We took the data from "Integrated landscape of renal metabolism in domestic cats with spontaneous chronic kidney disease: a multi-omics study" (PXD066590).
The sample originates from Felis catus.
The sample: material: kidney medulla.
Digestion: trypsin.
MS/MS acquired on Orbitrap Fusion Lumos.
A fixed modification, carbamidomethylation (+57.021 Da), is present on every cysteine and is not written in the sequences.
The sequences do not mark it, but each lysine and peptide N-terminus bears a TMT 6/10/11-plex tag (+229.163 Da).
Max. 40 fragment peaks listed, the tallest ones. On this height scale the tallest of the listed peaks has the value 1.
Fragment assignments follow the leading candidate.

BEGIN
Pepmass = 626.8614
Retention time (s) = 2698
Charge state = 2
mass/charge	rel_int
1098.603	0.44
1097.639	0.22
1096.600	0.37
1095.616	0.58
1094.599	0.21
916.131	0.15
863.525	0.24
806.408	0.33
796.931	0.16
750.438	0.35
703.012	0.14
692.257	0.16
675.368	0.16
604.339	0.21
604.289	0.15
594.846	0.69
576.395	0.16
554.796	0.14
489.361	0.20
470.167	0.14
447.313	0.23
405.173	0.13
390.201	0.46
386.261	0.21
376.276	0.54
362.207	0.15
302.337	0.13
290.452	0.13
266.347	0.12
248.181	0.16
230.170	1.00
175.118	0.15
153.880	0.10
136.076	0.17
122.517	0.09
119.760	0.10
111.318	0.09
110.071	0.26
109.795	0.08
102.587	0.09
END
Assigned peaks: {"cleaved tag": 230.170, "a1": 362.207, "y1": 376.276, "b1": 390.201, "y2": 447.313, "b3": 604.339, "b4": 675.368, "y5": 750.438, "b5": 806.408, "y6": 863.525}
Peptide: CITAMAK
How sure: 99%
Mass error: -0.2 ppm
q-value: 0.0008
Observed mass: 1251.708 Da
Order taken from the database: none